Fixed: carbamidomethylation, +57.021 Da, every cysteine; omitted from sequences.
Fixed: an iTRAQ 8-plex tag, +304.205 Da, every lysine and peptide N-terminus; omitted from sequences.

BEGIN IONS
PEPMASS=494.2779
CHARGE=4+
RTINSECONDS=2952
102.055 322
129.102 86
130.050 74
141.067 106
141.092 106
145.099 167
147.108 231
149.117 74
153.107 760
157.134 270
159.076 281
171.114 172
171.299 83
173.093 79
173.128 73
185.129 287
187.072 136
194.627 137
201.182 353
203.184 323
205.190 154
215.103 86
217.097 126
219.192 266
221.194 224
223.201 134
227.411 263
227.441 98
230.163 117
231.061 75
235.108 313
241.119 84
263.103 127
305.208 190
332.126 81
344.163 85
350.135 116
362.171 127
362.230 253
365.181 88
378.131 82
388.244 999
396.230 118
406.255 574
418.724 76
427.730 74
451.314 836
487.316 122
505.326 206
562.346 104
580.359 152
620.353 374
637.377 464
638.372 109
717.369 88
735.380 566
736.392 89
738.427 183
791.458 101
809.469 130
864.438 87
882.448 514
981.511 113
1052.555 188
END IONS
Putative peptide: TVDN(+0.98)FVALATGEK
Est. probability: 99%
Modifications: deamidation on N4; Calculated mass: 1973.0931 Da; Precursor error: -5.4 ppm; From protein: Peptidyl-prolyl cis-trans isomerase (PPIB, A0A8C2NNV8); Location: 72-84; Organism: Capra hircus; Measured neutral mass: 1973.082 Da; Order not fixed by the main ion series: none
Fragment ions:
| m/z | ion |
|---|---|
| 102.055 | E immonium |
| 362.171 | int(N(+0.98)FV) |
| 378.131 | int(DN(+0.98)F) |
| 396.230 | y_5-H2O 2+ |
| 406.255 | b_1 |
| 451.314 | y_1 |
| 487.316 | b_2-H2O |
| 505.326 | b_2 |
| 562.346 | y_2-H2O |
| 580.359 | y_2 |
| 620.353 | b_3 |
| 637.377 | y_3 |
| 717.369 | b_4-H2O |
| 735.380 | b_4 |
| 738.427 | y_4 |
| 791.458 | y_5-H2O |
| 809.469 | y_5 |
| 864.438 | b_5-H2O |
| 882.448 | b_5 |
| 981.511 | b_6 |
| 1052.555 | b_7 |

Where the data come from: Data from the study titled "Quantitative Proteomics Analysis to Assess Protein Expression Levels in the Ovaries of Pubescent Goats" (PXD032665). Sample organism: Capra hircus. Sample details: strain: Anhui white goat; material: ovary; itraq mix: prepubertal and pubertal ovaries. The peptides come from proteins digested with trypsin. Which instrument? Q Exactive HF.